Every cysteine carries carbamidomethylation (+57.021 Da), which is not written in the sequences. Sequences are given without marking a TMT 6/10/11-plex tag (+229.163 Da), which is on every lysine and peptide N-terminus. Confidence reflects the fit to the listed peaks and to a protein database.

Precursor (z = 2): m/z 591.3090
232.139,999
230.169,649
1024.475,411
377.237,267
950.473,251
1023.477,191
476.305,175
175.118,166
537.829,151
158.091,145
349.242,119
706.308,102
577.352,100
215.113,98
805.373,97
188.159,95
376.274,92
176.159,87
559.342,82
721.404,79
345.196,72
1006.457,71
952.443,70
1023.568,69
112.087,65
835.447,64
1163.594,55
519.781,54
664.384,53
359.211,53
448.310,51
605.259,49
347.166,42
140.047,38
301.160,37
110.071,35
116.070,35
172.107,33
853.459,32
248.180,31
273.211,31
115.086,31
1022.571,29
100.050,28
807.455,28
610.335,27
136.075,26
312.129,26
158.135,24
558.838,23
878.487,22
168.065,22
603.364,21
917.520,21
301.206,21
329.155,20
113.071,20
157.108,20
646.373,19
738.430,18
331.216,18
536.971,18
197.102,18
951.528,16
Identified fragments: immonium R-NH3 = 112.087 | y(1)-H2O+ = 157.108 | y(1)-NH3+ = 158.091 | y(1)+ = 175.118 | y(2)-NH3+ = 215.113 | intact tag = 230.169 | y(2)+ = 232.139 | y(3)-H2O+ = 329.155 | y(3)+ = 347.166 | a(1)+ = 349.242 | b(1)+ = 377.237 | a(2)+ = 448.310 | b(2)+ = 476.305 | b(3)-H2O+ = 559.342 | b(3)+ = 577.352 | y(6)+ = 605.259 | b(4)-H2O+ = 646.373 | b(4)+ = 664.384 | y(7)+ = 706.308 | b(5)+ = 721.404 | y(8)+ = 805.373 | a(6)+ = 807.455 | b(6)+ = 835.447 | b(7)+ = 950.473
Assignment: FVTSGNDGR
Confidence in the match: firm, 99%
Elemental formula: C47[13C]4H81N14[15N]O17; Precursor error: -0.4 ppm; Matched intensity: 63%; Protein match: Actin-related protein 2/3 complex subunit (NEMVEDRAFT_v1g236117, A7SZA7); Taxon: Nematostella vectensis; Measured neutral mass: 1180.603 Da; Order not fixed by the main ion series: none

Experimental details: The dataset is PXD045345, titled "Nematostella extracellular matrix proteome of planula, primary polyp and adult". Sample: Nematostella vectensis. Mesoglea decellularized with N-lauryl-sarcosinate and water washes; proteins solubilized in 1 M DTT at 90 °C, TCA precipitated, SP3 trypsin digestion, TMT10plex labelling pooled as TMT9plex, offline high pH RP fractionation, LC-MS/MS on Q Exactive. Recorded for this sample: material: decellularized mesoglea (extracellular matrix). The peptides come from proteins digested with trypsin. Recorded on Q Exactive.